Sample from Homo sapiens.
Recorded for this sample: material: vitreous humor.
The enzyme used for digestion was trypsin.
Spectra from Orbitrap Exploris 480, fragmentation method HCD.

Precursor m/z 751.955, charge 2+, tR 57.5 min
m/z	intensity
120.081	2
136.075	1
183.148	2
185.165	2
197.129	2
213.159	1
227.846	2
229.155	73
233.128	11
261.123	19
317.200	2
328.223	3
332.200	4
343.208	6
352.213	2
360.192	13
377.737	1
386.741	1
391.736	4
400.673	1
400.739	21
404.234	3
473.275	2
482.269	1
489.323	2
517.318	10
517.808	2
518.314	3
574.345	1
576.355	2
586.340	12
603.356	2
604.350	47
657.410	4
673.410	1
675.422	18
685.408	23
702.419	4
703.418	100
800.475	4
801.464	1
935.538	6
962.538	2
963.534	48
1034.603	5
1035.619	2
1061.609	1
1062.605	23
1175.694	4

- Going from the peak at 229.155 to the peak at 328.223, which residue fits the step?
  Observed difference: 99.068. Matching residue: valine (V). Residue mass: 99.068.

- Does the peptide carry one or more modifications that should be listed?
  Yep: a TMT 6/10/11-plex tag on the N-terminus.

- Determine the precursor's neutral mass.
  That works out to 1501.895 Da: (m/z − 1.00728) × 2.

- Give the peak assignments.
  229.16 = y2; 328.22 = y3; 317.20 = b1; 404.23 = b2; 517.32 = b3; 604.35 = b4; 703.42 = b5; 800.48 = b6; 963.53 = b7; 1062.61 = b8; 1175.69 = b9; 586.34 = b4-H2O; 685.41 = b5-H2O; 489.32 = a3; 576.36 = a4; 675.42 = a5; 935.54 = a7; 1034.60 = a8; 185.17 = internal VI-CO; 197.13 = internal VP; 213.16 = internal VI; 233.13 = internal PY-CO; 261.12 = internal PY; 360.19 = internal VPY; 473.28 = internal PYVI; 136.08 = imm Y

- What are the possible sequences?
  (tmt)-SSLSVPYVIVPL (near certain)

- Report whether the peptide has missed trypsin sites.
  None present.

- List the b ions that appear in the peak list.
  b1, b2, b3, b4, b5, b6, b7, b8 and b9.